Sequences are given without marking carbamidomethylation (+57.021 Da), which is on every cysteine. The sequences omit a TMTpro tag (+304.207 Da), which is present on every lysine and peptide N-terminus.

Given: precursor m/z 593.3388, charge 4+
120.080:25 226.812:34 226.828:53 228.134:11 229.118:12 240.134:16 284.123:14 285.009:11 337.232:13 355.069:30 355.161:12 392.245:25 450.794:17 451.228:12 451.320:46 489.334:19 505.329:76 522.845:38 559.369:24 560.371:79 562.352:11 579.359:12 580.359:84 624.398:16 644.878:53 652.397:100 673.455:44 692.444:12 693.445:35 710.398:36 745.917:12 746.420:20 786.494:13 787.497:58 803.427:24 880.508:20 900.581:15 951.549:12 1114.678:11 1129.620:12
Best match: SLFLDAMEDVQPLKR
Confidence: 0.99
Alternative assignments: none
Monoisotopic mass: 2369.3274 Da
Precursor error: -0.5 ppm
Bond coverage: 9 of 14
Order not fixed by the main ion series: V10-R15
Fragment assignments:
y6²⁺	522.85
y7²⁺	580.36
y8²⁺	644.88
y9²⁺	710.40
y10²⁺	745.92
y11²⁺	803.43
b1	392.25
b2	505.33
b3	652.40
b5	880.51
b6	951.55
a3	624.40
int VQ	228.13
int LD	229.12
F immonium	120.08
y10²⁺ 13C	746.42

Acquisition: Digestion protease: trypsin. The experiment used Orbitrap Fusion Lumos as its mass spectrometer.